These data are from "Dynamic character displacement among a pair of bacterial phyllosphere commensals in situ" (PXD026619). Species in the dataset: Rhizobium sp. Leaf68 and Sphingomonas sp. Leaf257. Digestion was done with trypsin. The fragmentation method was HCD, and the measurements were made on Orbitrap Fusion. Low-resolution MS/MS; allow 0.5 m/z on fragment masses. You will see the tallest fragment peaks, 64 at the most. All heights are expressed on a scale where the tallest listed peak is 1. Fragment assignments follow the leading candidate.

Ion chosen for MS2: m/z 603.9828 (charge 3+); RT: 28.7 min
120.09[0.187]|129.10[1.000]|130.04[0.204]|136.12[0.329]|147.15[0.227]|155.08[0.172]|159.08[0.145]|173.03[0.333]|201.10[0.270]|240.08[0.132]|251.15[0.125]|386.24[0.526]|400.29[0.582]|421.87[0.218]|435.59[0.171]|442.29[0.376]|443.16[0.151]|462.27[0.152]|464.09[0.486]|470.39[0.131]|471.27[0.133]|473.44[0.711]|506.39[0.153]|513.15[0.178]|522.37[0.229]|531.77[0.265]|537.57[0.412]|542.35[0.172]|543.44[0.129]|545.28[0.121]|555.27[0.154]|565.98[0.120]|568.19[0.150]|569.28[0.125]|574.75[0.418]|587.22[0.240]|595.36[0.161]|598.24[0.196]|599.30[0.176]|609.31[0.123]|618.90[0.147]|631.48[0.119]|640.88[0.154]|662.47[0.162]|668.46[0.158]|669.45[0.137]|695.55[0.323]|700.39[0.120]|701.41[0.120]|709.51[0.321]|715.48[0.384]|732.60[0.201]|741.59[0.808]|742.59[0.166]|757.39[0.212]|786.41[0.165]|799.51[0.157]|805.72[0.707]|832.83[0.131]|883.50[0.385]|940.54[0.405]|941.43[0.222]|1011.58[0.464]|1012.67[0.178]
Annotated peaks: 147.15 -> y1, 587.22 -> y5, 715.48 -> y7, 786.41 -> y8, 883.50 -> y9, 442.29 -> y9²⁺, 940.54 -> y10, 1011.58 -> y11, 506.39 -> y11²⁺, 574.75 -> y12²⁺, 631.48 -> y13²⁺, 741.59 -> y15²⁺, 805.72 -> y16²⁺, 537.57 -> y16³⁺, 201.10 -> b2, 386.24 -> b4, 662.47 -> b6, 799.51 -> b7, 400.29 -> b7²⁺, 464.09 -> b9²⁺, 640.88 -> b14²⁺, 709.51 -> b15²⁺, 473.44 -> b15³⁺, 129.10 -> y1-H2O, 700.39 -> b15-H2O²⁺, 173.03 -> a2, 598.24 -> parent-H2O³⁺, 120.09 -> immonium F, 136.12 -> immonium Y, 941.43 -> y10 13C, 1012.67 -> y11 13C
Top candidate: AEKGYIHAGPAGAGHFVK
Reliability: 99%
Modifications: none
Elemental formula: C83H124N24O22
Monoisotopic mass: 1808.9322 Da
Error: -3.1 ppm
Backbone bonds with an ion: 14 of 17
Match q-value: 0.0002
Precursor neutral mass: 1808.927 Da
Residues whose order the peaks leave open: A1-E2, G12-A13, F16-V17